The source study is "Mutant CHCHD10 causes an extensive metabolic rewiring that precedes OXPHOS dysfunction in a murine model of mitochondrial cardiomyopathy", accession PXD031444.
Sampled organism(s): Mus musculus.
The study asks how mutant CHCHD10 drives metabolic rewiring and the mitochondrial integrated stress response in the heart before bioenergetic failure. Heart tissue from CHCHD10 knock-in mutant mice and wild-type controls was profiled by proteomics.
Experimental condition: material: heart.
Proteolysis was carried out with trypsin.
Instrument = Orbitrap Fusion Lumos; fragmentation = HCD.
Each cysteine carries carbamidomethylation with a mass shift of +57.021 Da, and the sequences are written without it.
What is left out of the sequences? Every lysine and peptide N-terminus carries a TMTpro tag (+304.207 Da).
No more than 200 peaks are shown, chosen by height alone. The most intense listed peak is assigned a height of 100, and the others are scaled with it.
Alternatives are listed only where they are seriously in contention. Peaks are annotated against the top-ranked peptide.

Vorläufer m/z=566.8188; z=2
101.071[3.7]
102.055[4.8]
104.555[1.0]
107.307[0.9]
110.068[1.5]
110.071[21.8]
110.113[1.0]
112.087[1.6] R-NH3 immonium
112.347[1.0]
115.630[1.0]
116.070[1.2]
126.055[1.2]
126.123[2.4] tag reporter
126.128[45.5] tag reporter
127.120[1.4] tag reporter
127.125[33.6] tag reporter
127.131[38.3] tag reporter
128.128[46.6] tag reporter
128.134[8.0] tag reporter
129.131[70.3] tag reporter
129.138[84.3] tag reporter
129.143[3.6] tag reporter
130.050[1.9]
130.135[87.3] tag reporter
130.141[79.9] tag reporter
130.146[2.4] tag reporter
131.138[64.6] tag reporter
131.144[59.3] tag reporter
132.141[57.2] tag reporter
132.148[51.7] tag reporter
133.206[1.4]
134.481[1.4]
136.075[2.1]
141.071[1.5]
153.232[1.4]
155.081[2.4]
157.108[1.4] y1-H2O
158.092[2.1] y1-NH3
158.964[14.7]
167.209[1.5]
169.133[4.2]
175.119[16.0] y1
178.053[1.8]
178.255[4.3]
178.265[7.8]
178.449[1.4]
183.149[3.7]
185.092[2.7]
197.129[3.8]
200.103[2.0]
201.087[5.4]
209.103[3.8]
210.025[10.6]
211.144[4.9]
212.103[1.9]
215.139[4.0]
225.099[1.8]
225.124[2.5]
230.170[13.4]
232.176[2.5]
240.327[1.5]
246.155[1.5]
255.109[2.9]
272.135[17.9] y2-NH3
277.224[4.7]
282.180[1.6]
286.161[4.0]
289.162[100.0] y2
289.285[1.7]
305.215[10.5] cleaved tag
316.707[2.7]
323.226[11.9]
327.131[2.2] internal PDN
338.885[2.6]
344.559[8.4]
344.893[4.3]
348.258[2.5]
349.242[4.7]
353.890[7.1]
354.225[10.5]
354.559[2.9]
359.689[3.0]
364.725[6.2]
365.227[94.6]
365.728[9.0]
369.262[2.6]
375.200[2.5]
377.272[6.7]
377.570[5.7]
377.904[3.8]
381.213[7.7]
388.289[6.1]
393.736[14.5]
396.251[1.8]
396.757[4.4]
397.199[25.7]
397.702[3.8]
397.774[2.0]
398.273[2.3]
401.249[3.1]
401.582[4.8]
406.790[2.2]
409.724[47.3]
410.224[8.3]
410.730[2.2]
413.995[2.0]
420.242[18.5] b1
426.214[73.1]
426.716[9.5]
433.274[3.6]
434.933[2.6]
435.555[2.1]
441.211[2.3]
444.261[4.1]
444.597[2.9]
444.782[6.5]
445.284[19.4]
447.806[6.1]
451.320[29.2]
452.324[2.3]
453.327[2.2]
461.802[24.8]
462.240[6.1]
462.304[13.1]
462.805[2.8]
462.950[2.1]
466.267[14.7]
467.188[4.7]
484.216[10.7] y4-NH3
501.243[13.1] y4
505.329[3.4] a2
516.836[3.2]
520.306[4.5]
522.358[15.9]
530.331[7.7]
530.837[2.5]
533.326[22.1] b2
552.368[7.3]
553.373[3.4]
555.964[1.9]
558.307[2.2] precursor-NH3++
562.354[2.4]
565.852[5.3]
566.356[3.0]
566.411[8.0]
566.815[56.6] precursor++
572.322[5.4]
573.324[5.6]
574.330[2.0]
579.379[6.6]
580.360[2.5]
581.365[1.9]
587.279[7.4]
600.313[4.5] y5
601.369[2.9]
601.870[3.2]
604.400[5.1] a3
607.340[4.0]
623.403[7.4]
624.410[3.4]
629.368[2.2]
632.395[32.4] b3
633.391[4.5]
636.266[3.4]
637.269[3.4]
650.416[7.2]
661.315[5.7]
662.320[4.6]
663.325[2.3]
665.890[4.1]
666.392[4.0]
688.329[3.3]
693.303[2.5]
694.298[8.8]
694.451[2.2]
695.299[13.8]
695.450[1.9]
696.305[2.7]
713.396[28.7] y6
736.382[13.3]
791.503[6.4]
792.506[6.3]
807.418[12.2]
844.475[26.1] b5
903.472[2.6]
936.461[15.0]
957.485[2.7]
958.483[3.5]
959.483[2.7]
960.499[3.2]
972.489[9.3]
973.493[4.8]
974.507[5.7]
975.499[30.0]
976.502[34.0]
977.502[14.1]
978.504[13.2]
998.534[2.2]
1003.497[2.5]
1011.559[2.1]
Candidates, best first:
#1 DLVPDNR 0.98
Chemical formula: C42[13C]7H82N12[15N]2O16
Backbone bonds with an ion: 5 of 6
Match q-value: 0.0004
Protein: RNA transcription, translation and transport factor protein (RTRAF, Q9CQE8)
Protein's organism: Mus musculus
Observed mass: 1131.623 Da